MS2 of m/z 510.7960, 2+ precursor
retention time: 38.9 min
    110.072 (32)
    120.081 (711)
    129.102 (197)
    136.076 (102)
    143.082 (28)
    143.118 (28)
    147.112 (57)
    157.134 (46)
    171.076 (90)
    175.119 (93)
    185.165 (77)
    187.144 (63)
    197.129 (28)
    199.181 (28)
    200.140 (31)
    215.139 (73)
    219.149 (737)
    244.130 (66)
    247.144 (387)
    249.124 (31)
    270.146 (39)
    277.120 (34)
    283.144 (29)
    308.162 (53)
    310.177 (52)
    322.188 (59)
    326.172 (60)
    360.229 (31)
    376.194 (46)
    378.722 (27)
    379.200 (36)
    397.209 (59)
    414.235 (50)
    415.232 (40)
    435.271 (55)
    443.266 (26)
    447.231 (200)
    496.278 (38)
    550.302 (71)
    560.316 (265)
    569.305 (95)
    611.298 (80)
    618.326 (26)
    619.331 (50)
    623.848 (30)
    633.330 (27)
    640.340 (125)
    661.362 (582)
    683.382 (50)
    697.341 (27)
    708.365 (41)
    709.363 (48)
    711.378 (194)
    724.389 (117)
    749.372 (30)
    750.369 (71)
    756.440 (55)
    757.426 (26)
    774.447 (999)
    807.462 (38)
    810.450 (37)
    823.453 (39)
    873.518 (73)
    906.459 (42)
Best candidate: FVLTLANSR
Probability correct: 0.99
Mods: none
Formula: C46H77N13O13
Mass error: +1.0 ppm
Matched intensity: 62%
Bond coverage: 7 of 8
Protein: Dehydrogenase/reductase (SDR family) member 1 (dhrs1, A0A8D3DKA7)
Precursor neutral mass: 1019.577 Da
Fragment assignments:
774.447,y7
219.149,a2
120.081,F immonium
661.362,y6
247.144,b2
560.316,y5
447.231,y4
175.119,y1
215.139,LT internal
873.518,y8
187.144,LT-CO internal
756.440,y7-H2O
376.194,y3
360.229,b3
197.129,LT-H2O internal
378.722,y7-H2O(2+)
443.266,b4-H2O
757.426,y7-NH3

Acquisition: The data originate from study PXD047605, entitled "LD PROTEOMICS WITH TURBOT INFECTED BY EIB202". Sample source (organism): Scophthalmus maximus. Sample details: material: liver lipid droplets; time: 48 hours post-injection; treatment: PBS injection (control). Digestion protease: trypsin. The peptide ions were fragmented by HCD; the mass spectrometer was Q Exactive HF.